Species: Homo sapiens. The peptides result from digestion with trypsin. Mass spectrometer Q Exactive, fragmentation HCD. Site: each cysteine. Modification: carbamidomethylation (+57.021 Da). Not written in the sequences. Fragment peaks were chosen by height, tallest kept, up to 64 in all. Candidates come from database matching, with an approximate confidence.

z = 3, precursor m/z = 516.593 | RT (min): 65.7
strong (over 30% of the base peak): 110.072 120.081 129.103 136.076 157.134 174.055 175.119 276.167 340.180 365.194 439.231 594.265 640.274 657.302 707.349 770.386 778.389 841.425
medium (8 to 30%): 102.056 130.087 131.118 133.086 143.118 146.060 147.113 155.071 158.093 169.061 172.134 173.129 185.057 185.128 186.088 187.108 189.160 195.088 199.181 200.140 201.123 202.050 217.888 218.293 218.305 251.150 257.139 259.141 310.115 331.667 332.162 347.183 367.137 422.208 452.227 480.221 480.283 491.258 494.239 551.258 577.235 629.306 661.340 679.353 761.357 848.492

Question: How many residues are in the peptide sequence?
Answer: Its length is 13 residues.

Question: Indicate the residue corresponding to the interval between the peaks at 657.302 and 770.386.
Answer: Gap 113.084: leucine or isoleucine (L/I), residue mass 113.084.

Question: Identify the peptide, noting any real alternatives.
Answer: NLHGDGIALW[+31.9898]YTR
How sure: 90%

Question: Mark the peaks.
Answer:
| m/z | ion |
|---|---|
| 175.119 | y1 |
| 276.167 | y2 |
| 439.231 | y3 |
| 657.302 | y4 |
| 770.386 | y5 |
| 841.425 | y6 |
| 365.194 | b3 |
| 594.265 | b6 |
| 707.349 | b7 |
| 778.389 | b8 |
| 158.093 | y1-NH3 |
| 259.141 | y2-NH3 |
| 640.274 | y4-NH3 |
| 347.183 | b3-H2O |
| 577.235 | b6-NH3 |
| 761.357 | b8-NH3 |
| 200.140 | a2 |
| 679.353 | a7 |
| 157.134 | int IA-CO |
| 185.128 | int IA |
| 195.088 | int HG |
| 251.150 | int LH |
| 310.115 | int HGD |
| 332.162 | int LW[+31.9898] |
| 367.137 | int HGDG |
| 110.072 | Imm-H |
| 136.076 | Imm-Y |

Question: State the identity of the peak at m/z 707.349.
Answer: What appears at m/z 707.349 is b7, namely the first 7 residues (NLHGDGI), charge 1+.

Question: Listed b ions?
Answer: b3, b6, b7 and b8.